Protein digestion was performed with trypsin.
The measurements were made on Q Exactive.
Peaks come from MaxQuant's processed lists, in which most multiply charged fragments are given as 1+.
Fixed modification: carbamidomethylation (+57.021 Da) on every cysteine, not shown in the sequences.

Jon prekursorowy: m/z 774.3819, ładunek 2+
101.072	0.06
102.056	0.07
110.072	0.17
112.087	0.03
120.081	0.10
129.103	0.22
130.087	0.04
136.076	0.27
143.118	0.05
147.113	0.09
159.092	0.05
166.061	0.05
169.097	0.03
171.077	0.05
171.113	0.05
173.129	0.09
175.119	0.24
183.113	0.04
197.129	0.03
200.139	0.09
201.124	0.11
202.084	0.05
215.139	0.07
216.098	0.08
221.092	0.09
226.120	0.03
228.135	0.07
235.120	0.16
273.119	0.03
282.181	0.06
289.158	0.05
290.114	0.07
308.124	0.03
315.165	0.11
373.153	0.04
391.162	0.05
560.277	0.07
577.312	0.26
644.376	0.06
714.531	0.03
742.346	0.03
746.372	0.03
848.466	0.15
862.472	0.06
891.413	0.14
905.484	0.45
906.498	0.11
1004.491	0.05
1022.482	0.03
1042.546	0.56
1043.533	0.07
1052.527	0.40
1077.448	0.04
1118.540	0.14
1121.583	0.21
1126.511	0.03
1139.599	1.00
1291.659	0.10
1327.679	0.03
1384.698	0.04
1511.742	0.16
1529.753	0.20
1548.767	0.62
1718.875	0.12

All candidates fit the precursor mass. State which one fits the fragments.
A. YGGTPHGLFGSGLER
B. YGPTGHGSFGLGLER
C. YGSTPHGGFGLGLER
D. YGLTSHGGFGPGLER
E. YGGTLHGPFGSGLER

C, which is YGSTPHGGFGLGLER.

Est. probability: 99%
Peaks accounted for:
102.056,imm. E
110.072,imm. H
112.087,imm. R-NH3
120.081,imm. F
136.076,imm. Y
143.118,int GL-CO
171.113,int GL
175.119,y1
221.092,b2
228.135,int GLG
235.120,int PH
290.114,b3-H2O
308.124,b3
391.162,b4-H2O
644.376,y6
848.466,y8
905.484,y9
1042.546,y10
1121.583,y11-H2O
1139.599,y11
1327.679,y13
1384.698,y14